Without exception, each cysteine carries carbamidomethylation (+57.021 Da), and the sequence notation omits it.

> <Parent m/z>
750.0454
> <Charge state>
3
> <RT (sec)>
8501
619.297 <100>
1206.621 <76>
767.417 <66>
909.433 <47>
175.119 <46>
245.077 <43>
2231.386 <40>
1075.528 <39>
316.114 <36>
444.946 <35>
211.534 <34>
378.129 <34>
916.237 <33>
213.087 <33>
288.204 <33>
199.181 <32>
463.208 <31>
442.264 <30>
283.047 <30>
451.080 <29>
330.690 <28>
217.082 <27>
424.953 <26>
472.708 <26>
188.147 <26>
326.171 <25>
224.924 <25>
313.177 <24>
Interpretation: DEAVTPQTSLPDVQGFQFLR
Confidence: good, 90%
Modifications: none; Molecular formula: C100H154N26O33; Calculated mass: 2247.1172 Da; Share of listed intensity explained: 33%; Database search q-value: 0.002; Protein match: Si:dkey-267n13.1 (zgc:110239, A0A671UJQ7); Order taken from the database: D1-E2, V4-L10, P11-Q14, G15-F18
Assignments: 175.119 y1, 288.204 y2, 767.417 y6, 1206.621 y10, 245.077 b2, 316.114 b3, 217.082 a2, 326.171 internal LPD

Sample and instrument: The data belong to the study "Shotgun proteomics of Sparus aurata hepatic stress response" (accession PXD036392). Source species: Sparus aurata. Experimental condition: material: liver; trial: overcrowding; time: 54 days. Proteins were cut into peptides with trypsin. Instrument for these spectra: Q Exactive.